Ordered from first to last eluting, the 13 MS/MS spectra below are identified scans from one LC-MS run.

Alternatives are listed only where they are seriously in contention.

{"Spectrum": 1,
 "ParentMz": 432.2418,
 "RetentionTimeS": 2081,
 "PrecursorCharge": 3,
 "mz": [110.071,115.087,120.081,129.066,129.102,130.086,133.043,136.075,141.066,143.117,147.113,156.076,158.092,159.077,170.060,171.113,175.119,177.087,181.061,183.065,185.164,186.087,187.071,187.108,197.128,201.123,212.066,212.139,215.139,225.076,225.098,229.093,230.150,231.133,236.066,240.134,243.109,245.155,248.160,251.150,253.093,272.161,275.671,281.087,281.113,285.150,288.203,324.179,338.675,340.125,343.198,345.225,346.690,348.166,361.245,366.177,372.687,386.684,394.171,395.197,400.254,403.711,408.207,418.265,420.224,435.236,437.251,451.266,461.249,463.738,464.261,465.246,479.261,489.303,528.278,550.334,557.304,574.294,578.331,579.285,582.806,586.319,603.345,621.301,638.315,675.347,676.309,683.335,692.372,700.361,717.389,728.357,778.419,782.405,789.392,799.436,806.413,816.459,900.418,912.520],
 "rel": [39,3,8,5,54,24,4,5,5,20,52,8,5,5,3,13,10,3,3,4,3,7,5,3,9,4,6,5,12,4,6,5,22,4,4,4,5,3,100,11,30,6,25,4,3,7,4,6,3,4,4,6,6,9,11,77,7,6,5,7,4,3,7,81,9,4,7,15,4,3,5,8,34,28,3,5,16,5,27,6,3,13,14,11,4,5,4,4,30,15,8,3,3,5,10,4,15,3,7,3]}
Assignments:
147.113 y1
248.160 y2
361.245 y3
418.265 y4
489.303 y5
245.155 y5^2
603.345 y6
717.389 y7
816.459 y8
366.177 b3
479.261 b4
240.134 b4^2
578.331 b5
692.372 b6
346.690 b6^2
806.413 b7
403.711 b7^2
129.102 y1-18
130.086 y1-17
230.150 y2-18
231.133 y2-17
400.254 y4-18
586.319 y6-17
700.361 y7-17
799.436 y8-17
912.520 y9-17
582.806 y11-17^2
348.166 b3-18
461.249 b4-18
675.347 b6-17
789.392 b7-17
395.197 b7-17^2
201.123 a2
451.266 a4
550.334 a5
778.419 a7
129.066 internal AG
143.117 internal GI-28
158.092 internal NA-28
171.113 internal GI
186.087 internal NA
197.128 internal IT-18
215.139 internal IT
225.098 internal DH-28
229.093 internal NN
243.109 internal NAG
251.150 internal HL
253.093 internal DH
272.161 internal GIT
343.198 internal AGIT
464.261 internal HLVN
465.246 internal DHLV
110.071 immonium H
First choice: LDHLVNNAGITK
Match confidence: near certain, 99%
Modifications: none; Calculated mass: 1293.7041 Da; Mass error: -0.4 ppm

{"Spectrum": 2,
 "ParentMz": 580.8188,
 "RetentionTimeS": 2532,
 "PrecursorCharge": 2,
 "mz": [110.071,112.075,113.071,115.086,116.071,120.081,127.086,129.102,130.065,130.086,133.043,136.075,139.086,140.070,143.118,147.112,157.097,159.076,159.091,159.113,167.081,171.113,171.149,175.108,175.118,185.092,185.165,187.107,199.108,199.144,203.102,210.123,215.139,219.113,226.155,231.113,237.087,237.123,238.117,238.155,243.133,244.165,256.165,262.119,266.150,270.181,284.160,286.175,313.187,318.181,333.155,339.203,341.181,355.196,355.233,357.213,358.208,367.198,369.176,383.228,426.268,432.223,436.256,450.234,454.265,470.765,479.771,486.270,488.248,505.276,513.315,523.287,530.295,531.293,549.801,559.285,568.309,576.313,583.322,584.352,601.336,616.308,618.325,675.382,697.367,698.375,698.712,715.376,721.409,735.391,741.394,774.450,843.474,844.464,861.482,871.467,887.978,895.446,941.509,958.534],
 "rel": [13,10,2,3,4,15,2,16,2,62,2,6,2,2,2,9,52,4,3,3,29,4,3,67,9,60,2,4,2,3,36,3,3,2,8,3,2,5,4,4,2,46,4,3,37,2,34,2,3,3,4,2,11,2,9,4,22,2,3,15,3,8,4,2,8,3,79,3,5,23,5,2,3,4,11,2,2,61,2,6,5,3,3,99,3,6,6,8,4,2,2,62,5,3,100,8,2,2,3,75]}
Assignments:
147.112 y1
244.165 y2
358.208 y3
505.276 y4
576.313 y5
675.382 y6
774.450 y7
861.482 y8
958.534 y9
479.771 y9^2
530.295 y10^2
203.102 b2
129.102 y1-18
130.086 y1-17
226.155 y2-18
341.181 y3-17
488.248 y4-17
559.285 y5-17
843.474 y8-18
941.509 y9-17
470.765 y9-18^2
185.092 b2-18
369.176 b4-18
175.108 a2
143.118 internal VA-28
159.113 internal SV-28
171.113 internal VA
171.149 internal VV-28
187.107 internal SV
199.108 internal TP
199.144 internal VV
219.113 internal AF
262.119 internal FN
266.150 internal PSV-18
270.181 internal VVA
284.160 internal PSV
286.175 internal SVV
318.181 internal VAF
333.155 internal AFN
357.213 internal SVVA
383.228 internal PSVV
432.223 internal VAFN
454.265 internal PSVVA
601.336 internal PSVVAF
120.081 immonium F
First choice: TTPSVVAFNPK
Match confidence: near certain, 99%
Modifications: none; Calculated mass: 1159.6237 Da; Mass error: -0.6 ppm

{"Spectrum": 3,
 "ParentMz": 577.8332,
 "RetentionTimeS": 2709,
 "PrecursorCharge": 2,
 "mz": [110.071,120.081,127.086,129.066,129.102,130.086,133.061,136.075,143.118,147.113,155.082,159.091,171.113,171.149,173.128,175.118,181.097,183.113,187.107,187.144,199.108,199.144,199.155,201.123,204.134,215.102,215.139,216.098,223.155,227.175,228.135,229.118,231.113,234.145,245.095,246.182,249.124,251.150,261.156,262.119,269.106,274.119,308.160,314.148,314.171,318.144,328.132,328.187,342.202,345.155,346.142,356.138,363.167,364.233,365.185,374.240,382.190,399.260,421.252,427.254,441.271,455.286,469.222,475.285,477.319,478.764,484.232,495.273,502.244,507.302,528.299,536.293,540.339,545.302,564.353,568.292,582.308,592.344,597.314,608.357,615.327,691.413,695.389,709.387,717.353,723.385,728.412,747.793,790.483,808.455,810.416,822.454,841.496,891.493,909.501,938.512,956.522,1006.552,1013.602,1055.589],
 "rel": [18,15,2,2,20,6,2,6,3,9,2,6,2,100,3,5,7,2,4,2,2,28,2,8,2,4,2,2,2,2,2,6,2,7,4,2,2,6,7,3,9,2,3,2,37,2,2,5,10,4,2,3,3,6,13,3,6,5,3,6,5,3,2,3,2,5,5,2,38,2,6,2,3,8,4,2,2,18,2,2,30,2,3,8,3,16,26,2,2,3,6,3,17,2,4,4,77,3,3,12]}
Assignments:
147.113 y1
234.145 y2
365.185 y3
502.244 y4
615.327 y5
728.412 y6
841.496 y7
421.252 y7^2
956.522 y8
478.764 y8^2
1055.589 y9
528.299 y9^2
199.144 b2
314.171 b3
427.254 b4
540.339 b5
790.483 b7
129.102 y1-18
130.086 y1-17
484.232 y4-18
597.314 y5-18
938.512 y8-18
171.149 a2
399.260 a4
187.107 internal VD-28
201.123 internal DL-28
215.102 internal VD
223.155 internal IH-28
227.175 internal LI
229.118 internal DL
251.150 internal IH
269.106 internal HM
328.187 internal VDL
342.202 internal DLI
356.138 internal HMS
364.233 internal IIH
382.190 internal IHM
441.271 internal VDLI
455.286 internal DLII
469.222 internal IHMS
477.319 internal LIIH
495.273 internal IIHM
110.071 immonium H
First choice: VVDLIIHMSK
Match confidence: near certain, 99%
Modifications: none; Calculated mass: 1153.6529 Da; Mass error: -0.9 ppm
Likely also present: M(+15.99)PTVSFTIGGK (2+), giving y2 204.134, b2 245.095, y3 261.156, b3 346.142, y4 374.240, y5 475.285, y7 709.387, y8 808.455, y9 909.501, y10 1006.552

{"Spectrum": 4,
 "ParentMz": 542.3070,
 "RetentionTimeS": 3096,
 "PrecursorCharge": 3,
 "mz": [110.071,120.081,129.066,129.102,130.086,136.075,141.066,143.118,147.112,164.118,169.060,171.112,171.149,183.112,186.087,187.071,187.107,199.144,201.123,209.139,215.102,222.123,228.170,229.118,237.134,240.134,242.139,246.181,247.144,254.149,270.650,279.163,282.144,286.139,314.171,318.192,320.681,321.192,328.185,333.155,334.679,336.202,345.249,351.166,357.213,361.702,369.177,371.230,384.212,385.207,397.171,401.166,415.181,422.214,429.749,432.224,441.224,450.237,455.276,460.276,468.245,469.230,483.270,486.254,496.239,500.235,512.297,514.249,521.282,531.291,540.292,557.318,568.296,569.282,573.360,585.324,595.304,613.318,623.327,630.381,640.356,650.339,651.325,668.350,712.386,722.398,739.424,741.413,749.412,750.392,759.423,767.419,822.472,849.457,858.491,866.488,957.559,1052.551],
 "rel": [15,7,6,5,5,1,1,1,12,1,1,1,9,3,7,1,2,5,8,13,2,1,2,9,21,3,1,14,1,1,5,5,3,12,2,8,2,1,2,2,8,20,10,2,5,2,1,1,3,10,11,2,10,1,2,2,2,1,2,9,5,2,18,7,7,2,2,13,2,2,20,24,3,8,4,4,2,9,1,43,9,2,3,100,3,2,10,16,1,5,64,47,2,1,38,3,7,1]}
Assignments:
147.112 y1
246.181 y2
345.249 y3
460.276 y4
573.360 y5
630.381 y6
759.423 y7
858.491 y8
429.749 y8^2
957.559 y9
237.134 b2
336.202 b3
483.270 b4
242.139 b4^2
540.292 b5
270.650 b5^2
668.350 b6
334.679 b6^2
767.419 b7
384.212 b7^2
866.488 b8
1052.551 b10
129.102 y1-18
130.086 y1-17
228.170 y2-18
741.413 y7-18
318.192 b3-18
650.339 b6-18
651.325 b6-17
749.412 b7-18
750.392 b7-17
849.457 b8-17
209.139 a2
455.276 a4
512.297 a5
640.356 a6
739.424 a7
143.118 internal GL-28
169.060 internal EG-18
171.112 internal GL
171.149 internal VV-28
186.087 internal GQ
187.071 internal EG
187.107 internal DV-28
199.144 internal VV
201.123 internal VE-28
215.102 internal DV
229.118 internal VE
247.144 internal VF
286.139 internal VEG
314.171 internal DVV
328.185 internal VVE
333.155 internal FGQ
385.207 internal VVEG
415.181 internal EGLD
432.224 internal VFGQ
110.071 immonium H
120.081 immonium F
First choice: HVVFGQVVEGLDVVK
Match confidence: near certain, 99%
Modifications: none; Calculated mass: 1623.8984 Da; Mass error: +0.4 ppm

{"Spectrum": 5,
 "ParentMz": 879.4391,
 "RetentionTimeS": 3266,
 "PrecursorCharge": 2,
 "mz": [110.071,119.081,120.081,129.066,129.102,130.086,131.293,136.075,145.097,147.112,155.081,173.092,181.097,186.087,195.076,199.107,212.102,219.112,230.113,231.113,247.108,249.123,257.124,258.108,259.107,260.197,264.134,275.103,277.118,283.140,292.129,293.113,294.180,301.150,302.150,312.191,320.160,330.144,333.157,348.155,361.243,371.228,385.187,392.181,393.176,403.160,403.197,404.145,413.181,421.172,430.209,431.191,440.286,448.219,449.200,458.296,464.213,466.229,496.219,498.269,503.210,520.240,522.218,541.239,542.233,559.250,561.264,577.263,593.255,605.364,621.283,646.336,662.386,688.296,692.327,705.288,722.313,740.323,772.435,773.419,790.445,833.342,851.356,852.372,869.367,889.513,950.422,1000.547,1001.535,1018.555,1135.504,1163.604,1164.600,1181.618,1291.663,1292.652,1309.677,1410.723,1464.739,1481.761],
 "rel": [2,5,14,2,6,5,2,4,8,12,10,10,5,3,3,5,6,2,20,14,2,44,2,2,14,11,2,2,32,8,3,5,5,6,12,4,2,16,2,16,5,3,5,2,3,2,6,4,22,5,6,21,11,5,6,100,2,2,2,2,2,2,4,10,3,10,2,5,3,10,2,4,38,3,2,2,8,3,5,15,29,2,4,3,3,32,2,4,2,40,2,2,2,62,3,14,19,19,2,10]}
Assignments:
147.112 y1
260.197 y2
361.243 y3
458.296 y4
605.364 y5
662.386 y6
790.445 y7
889.513 y8
1018.555 y9
1181.618 y10
1309.677 y11
1410.723 y12
1481.761 y13
277.118 b2
348.155 b3
449.200 b4
577.263 b5
740.323 b6
869.367 b7
129.102 y1-18
130.086 y1-17
440.286 y4-18
772.435 y7-18
773.419 y7-17
1000.547 y9-18
1001.535 y9-17
1163.604 y10-18
1164.600 y10-17
1291.663 y11-18
1292.652 y11-17
646.336 y11-18^2
1464.739 y13-17
259.107 b2-18
330.144 b3-18
431.191 b4-18
559.250 b5-18
722.313 b6-18
851.356 b7-18
950.422 b8-18
1135.504 b10-18
249.123 a2
320.160 a3
145.097 internal AT-28
155.081 internal AT-18
173.092 internal AT
181.097 internal PT-18
186.087 internal QG
199.107 internal PT
212.102 internal TQ-18
219.112 internal FA
230.113 internal TQ
264.134 internal QY-28
275.103 internal YE-18
283.140 internal ATQ-18
292.129 internal QY
293.113 internal YE
294.180 internal PTI-18
301.150 internal ATQ
302.150 internal GFP
312.191 internal PTI
333.157 internal QGF
392.181 internal YEV
393.176 internal TQY
403.160 internal QYE-18
403.197 internal GFPT
421.172 internal QYE
430.209 internal QGFP
448.219 internal FATQ
464.213 internal ATQY
520.240 internal QYEV
522.218 internal TQYE
120.081 immonium F
136.075 immonium Y
First choice: EFATQYEVQGFPTIK
Match confidence: near certain, 99%
Modifications: none; Calculated mass: 1756.8672 Da; Mass error: -2.0 ppm

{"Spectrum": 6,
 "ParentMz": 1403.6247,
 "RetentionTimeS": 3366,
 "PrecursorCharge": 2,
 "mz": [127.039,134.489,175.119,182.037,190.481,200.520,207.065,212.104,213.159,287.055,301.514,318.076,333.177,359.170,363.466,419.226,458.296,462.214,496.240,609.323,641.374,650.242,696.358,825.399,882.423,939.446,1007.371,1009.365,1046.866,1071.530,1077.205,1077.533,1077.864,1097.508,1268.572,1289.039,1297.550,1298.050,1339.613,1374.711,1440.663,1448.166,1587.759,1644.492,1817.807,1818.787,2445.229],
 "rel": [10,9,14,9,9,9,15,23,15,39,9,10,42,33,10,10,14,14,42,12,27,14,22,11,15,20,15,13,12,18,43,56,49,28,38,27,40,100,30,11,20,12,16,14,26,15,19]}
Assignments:
333.177 y3
496.240 y4
609.323 y5
696.358 y6
825.399 y7
882.423 y8
939.446 y9
1097.508 y11
1268.572 y13
1339.613 y14
1440.663 y15
1297.550 y25^2
213.159 b2
1289.039 y25-17^2
359.170 internal PNF
650.242 internal PNFMC(+57.02)
1298.050 y25^2 13C
First choice: VIPNFMC(+57.02)QGGDFTAGNGTGGESIYGEK
Match confidence: near certain, 99%
Modifications: carbamidomethylation on C7; Calculated mass: 2805.2374 Da; Mass error: -0.9 ppm

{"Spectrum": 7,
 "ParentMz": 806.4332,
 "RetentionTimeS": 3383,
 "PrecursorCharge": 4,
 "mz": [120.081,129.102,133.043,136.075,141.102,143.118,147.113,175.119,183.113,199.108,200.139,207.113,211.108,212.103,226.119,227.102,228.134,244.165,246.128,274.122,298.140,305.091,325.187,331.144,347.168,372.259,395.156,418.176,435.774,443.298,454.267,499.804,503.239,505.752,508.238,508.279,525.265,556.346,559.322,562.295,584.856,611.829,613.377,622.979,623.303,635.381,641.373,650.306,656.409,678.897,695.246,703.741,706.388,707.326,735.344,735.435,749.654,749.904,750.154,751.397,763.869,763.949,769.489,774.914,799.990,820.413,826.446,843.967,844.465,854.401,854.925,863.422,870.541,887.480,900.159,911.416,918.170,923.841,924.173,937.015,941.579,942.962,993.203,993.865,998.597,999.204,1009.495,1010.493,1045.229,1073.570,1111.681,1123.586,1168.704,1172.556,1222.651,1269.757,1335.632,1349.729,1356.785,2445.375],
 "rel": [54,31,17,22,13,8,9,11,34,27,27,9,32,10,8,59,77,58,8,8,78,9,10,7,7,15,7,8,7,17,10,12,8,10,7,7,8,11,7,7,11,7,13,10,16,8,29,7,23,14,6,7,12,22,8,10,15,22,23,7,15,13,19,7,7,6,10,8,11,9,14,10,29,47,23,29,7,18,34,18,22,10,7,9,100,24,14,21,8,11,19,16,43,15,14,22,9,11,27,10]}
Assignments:
147.113 y1
244.165 y2
372.259 y3
443.298 y4
656.409 y6
769.489 y7
870.541 y8
435.774 y8^2
941.579 y9
998.597 y10
499.804 y10^2
1111.681 y11
556.346 y11^2
1168.704 y12
584.856 y12^2
1269.757 y13
635.381 y13^2
1356.785 y14
678.897 y14^2
735.435 y15^2
763.949 y16^2
843.967 y17^2
887.480 y18^2
937.015 y19^2
1073.570 y21^2
1349.729 y26^2
900.159 y26^3
923.841 y27^3
999.204 y29^3
749.654 y29^4
228.134 b2
325.187 b3
525.265 b5
993.865 b29^3
129.102 y1-18
211.108 b2-17
508.238 b5-17
200.139 a2
199.108 internal PE-28
212.103 internal NP
227.102 internal PE
246.128 internal C(+57.02)I-28
274.122 internal C(+57.02)I
298.140 internal PEA
305.091 internal SC(+57.02)G
331.144 internal C(+57.02)GL
418.176 internal SC(+57.02)GL
454.267 internal PLDK
508.279 internal PEAPL
623.303 internal PEAPLD
133.043 immonium C(cam)
749.904 y29^4 13C
750.154 y29^4 13C2
844.465 y17^2 13C
924.173 y27^3 13C
First choice: INPEAPLDKVC(+57.02)IVSC(+57.02)GLSTGLGATLNVAKPK
Match confidence: near certain, 99%
Modifications: carbamidomethylation on C11 and carbamidomethylation on C15; Calculated mass: 3221.7152 Da; Mass error: -3.6 ppm

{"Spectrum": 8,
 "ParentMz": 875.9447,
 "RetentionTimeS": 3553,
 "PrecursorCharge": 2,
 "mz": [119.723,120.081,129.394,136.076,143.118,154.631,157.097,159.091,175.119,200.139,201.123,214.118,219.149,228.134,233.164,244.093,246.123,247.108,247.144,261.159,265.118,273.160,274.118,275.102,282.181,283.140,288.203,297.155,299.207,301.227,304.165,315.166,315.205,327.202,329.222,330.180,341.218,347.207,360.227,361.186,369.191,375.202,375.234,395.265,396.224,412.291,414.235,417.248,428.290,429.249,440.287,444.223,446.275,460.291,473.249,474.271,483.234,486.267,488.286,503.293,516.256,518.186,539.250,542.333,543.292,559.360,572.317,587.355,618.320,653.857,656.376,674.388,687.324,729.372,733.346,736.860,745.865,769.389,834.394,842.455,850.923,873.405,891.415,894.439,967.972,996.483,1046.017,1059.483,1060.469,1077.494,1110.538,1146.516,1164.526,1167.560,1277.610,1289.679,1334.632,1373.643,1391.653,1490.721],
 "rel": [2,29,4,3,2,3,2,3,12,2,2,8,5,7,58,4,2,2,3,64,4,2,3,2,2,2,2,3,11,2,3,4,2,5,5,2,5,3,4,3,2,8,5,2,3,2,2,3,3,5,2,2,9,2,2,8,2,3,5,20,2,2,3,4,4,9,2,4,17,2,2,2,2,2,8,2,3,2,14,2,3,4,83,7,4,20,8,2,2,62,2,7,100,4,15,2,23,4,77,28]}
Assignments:
175.119 y1
288.203 y2
375.234 y3
503.293 y4
618.320 y5
733.346 y6
834.394 y7
891.415 y8
1077.494 y9
539.250 y9^2
1164.526 y10
1277.610 y11
1334.632 y12
1391.653 y13
1490.721 y14
745.865 y14^2
261.159 b2
360.227 b3
417.248 b4
474.271 b5
587.355 b6
674.388 b7
486.267 y4-17
873.405 y8-18
1059.483 y9-18
1060.469 y9-17
1146.516 y10-18
1373.643 y13-18
687.324 y13-18^2
736.860 y14-18^2
656.376 b7-18
842.455 b8-18
233.164 a2
446.275 a5
559.360 a6
157.097 internal VG
201.123 internal LS
214.118 internal VGG
219.149 internal FV-28
228.134 internal GGL
244.093 internal DQ
246.123 internal SW-28
247.144 internal FV
274.118 internal SW
304.165 internal FVG
315.166 internal GGLS
327.202 internal VGGL
361.186 internal FVGG
444.223 internal GLSW
120.081 immonium F
159.091 immonium W
First choice: LFVGGLSWGTDDQSLR
Match confidence: near certain, 99%
Modifications: none; Calculated mass: 1749.8686 Da; Mass error: +3.6 ppm

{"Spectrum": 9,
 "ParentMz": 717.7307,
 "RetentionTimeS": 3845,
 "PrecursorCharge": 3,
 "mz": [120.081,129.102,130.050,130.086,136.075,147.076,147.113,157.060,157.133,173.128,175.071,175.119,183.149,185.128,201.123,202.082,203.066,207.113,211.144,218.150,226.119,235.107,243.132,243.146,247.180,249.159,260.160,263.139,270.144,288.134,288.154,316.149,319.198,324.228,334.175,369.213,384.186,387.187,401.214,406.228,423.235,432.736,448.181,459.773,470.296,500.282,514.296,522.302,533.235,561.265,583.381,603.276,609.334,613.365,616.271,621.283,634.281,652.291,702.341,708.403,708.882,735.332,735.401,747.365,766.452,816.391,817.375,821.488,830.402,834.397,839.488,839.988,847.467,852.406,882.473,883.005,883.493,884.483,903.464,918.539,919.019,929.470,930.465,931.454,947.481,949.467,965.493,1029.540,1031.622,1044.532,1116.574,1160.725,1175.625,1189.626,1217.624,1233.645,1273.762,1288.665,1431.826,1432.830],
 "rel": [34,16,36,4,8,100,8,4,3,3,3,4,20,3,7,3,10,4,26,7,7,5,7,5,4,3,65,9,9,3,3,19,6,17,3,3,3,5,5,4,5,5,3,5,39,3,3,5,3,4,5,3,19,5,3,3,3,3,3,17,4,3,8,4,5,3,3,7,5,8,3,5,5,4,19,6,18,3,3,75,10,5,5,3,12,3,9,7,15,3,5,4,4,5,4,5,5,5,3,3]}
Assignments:
175.119 y1
423.235 y3
522.302 y4
609.334 y5
708.403 y6
821.488 y7
918.539 y8
459.773 y8^2
1031.622 y9
1273.762 y11
1431.826 y13
839.488 y15^2
883.005 y16^2
203.066 b2
316.149 b3
387.187 b4
621.283 b6
1233.645 b12
603.276 b6-18
702.341 b7-18
175.071 a2
288.154 a3
324.228 internal LPL
334.175 internal SFV
401.214 internal SANK
120.081 immonium F
839.988 y15^2 13C
1432.830 y13 13C
First choice: SDLASFVSANKLPLVSVFTR
Match confidence: near certain, 99%
Modifications: none; Calculated mass: 2150.1736 Da; Mass error: -1.5 ppm

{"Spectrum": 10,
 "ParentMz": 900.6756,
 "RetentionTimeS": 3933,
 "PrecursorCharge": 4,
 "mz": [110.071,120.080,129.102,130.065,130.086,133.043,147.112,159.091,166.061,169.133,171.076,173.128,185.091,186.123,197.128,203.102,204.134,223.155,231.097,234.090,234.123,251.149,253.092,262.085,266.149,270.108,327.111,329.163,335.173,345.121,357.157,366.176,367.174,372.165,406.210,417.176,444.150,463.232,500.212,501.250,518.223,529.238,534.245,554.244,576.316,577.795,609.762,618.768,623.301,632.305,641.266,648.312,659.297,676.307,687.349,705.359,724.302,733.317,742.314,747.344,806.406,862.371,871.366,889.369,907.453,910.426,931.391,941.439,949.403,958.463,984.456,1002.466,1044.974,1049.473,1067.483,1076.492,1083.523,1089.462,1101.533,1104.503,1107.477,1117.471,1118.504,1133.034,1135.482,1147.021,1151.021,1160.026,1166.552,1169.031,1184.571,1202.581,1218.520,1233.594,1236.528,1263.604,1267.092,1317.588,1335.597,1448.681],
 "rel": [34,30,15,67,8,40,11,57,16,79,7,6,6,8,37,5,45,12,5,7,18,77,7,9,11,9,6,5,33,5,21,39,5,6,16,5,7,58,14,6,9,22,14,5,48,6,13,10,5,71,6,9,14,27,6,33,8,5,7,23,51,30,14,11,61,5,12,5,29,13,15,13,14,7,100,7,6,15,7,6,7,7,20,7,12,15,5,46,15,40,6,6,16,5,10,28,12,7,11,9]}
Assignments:
147.112 y1
204.134 y2
335.173 y3
406.210 y4
463.232 y5
576.316 y6
705.359 y7
806.406 y8
907.453 y9
1067.483 y10
534.245 y10^2
1166.552 y11
1263.604 y12
632.305 y12^2
1076.492 y20^2
1133.034 y21^2
251.149 b2
366.176 b3
529.238 b4
676.307 b5
747.344 b6
862.371 b7
949.403 b8
1135.482 b9
1236.528 b10
618.768 b10^2
1335.597 b11
1448.681 b12
910.426 b15^2
1044.974 b18^2
1118.504 b19^2
1169.031 b20^2
1267.092 b22^2
129.102 y1-18
130.086 y1-17
186.123 y2-18
687.349 y7-18
1049.473 y10-18
623.301 y12-18^2
931.391 b8-18
1117.471 b9-18
1218.520 b10-18
609.762 b10-18^2
1317.588 b11-18
659.297 b11-18^2
1160.026 b20-18^2
223.155 a2
648.312 a5
169.133 internal PV-28
185.091 internal TT-18
197.128 internal PV
203.102 internal TT
231.097 internal TE
234.090 internal C(+57.02)T-28
253.092 internal HD
262.085 internal C(+57.02)T
270.108 internal PGD
357.157 internal PVC(+57.02)
372.165 internal FSH
417.176 internal PGDF
518.223 internal PGDFT
110.071 immonium H
120.080 immonium F
133.043 immonium C(cam)
159.091 immonium W
First choice: LHDYFADSWTVLFSHPGDFTPVC(+57.02)TTELGAMGK
Match confidence: near certain, 99%
Modifications: carbamidomethylation on C23; Calculated mass: 3598.6537 Da; Mass error: +5.4 ppm

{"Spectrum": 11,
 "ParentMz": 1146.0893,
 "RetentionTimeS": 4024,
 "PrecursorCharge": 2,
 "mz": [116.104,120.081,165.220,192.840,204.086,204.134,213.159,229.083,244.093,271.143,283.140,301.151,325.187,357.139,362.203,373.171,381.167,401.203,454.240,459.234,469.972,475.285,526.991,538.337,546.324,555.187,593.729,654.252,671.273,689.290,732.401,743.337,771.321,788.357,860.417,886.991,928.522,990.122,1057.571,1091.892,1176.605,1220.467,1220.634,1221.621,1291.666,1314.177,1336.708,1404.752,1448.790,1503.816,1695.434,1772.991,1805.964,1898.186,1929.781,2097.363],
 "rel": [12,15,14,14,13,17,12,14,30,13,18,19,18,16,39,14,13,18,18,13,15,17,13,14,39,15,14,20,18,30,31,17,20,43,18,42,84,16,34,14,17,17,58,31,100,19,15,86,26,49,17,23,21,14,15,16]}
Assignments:
204.134 y2
362.203 y4
475.285 y5
546.324 y6
732.401 y7
928.522 y9
1057.571 y10
1220.634 y11
1291.666 y12
1404.752 y13
1503.816 y14
301.151 b3
689.290 b6
788.357 b7
283.140 b3-18
671.273 b6-18
771.321 b7-17
213.159 internal VI
401.203 internal SDVV
First choice: VSNWSDVVIAYEPVWAIGTGK
Match confidence: near certain, 99%
Modifications: none; Calculated mass: 2290.1634 Da; Mass error: +0.3 ppm

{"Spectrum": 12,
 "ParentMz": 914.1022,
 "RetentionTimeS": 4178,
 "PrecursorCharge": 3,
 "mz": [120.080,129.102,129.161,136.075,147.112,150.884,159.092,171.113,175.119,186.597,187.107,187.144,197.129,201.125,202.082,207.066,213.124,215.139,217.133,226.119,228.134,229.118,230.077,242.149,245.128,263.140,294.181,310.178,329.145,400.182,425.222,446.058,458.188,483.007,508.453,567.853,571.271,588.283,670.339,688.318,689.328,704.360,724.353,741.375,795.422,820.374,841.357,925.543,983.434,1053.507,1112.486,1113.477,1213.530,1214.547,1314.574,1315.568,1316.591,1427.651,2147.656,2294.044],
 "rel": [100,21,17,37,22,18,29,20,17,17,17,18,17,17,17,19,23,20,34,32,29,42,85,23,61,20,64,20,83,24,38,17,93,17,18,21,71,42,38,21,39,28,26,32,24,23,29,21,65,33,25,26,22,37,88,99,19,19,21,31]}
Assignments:
147.112 y1
294.181 y2
425.222 y3
588.283 y4
689.328 y5
820.374 y6
983.434 y7
1112.486 y8
1213.530 y9
1314.574 y10
1427.651 y11
230.077 b2
329.145 b3
458.188 b4
571.271 b5
670.339 b6
741.375 b7
129.102 y1-18
724.353 b7-17
202.082 a2
171.113 internal VA
187.144 internal IT-28
197.129 internal IT-18
201.125 internal VE-28
215.139 internal IT
217.133 internal PF-28
229.118 internal VE
245.128 internal PF
400.182 internal AVND
120.080 immonium F
136.075 immonium Y
1315.568 y10 13C
First choice: NDVELVAVNDPFITTEYMTYMFK
Match confidence: near certain, 99%
Modifications: none; Calculated mass: 2739.2812 Da; Mass error: +1.3 ppm

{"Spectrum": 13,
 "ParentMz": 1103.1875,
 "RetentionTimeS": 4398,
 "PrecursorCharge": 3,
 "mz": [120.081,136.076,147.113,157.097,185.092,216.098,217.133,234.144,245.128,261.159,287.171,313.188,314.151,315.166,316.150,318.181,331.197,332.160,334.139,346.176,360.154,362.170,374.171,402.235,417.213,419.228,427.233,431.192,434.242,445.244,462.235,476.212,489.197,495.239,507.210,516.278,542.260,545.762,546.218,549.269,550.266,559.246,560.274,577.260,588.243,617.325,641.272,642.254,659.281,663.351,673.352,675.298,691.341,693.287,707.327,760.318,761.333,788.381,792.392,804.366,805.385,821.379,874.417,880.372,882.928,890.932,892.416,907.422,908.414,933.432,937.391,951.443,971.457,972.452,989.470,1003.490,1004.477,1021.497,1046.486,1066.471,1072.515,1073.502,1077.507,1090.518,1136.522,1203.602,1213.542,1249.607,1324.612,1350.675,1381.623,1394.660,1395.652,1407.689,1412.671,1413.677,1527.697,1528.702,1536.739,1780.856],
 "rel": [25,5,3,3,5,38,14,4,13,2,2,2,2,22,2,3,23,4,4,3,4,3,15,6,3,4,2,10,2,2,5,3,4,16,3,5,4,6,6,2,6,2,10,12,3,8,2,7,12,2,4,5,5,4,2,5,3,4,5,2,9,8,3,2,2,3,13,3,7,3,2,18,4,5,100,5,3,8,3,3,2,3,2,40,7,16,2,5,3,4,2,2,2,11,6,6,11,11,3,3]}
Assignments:
147.113 y1
234.144 y2
331.197 y3
402.235 y4
516.278 y5
617.325 y6
805.385 y8
892.416 y9
989.470 y10
495.239 y10^2
1090.518 y11
545.762 y11^2
1203.602 y12
1350.675 y13
1407.689 y14
1536.739 y15
1780.856 y17
890.932 y17^2
216.098 b2
315.166 b3
462.235 b4
577.260 b5
821.379 b7
908.414 b8
1021.497 b9
1136.522 b10
1249.607 b11
1412.671 b12
1527.697 b13
313.188 y3-18
157.097 y3-18^2
971.457 y10-18
972.452 y10-17
1072.515 y11-18
1077.507 y20-18^2
559.246 b5-18
1003.490 b9-18
1004.477 b9-17
1394.660 b12-18
1395.652 b12-17
287.171 a3
434.242 a4
549.269 a5
185.092 internal PS
217.133 internal PF-28
245.128 internal PF
261.159 internal FL
314.151 internal PFS-18
316.150 internal SLD
318.181 internal GFL
332.160 internal PFS
334.139 internal FEG
360.154 internal FDP
362.170 internal VFD
374.171 internal PFE
419.228 internal GFLT
431.192 internal PFEG
445.244 internal PFSL
476.212 internal NVFD
489.197 internal DPFE
507.210 internal DLYD
560.274 internal PFSLD
588.243 internal PSGMTN
673.352 internal PFSLDL
691.341 internal PFEGFL
120.081 immonium F
136.076 immonium Y
1413.677 b12 13C
1528.702 b13 13C
First choice: TNVFDPFSLDLYDPFEGFLTPSGMTNAPSK
Match confidence: near certain, 99%
Modifications: none; Calculated mass: 3306.5431 Da; Mass error: -0.7 ppm

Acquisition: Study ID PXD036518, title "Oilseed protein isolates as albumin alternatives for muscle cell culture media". The sample: organism: Brassica napus; material: rapeseed protein isolate; extract: alkaline extraction, acid precipitation, soluble at pH 7.2, ultrafiltration 3 kDa. Enzyme used for proteolysis: trypsin. Note that the data were acquired on Orbitrap Exploris 480 with HCD fragmentation.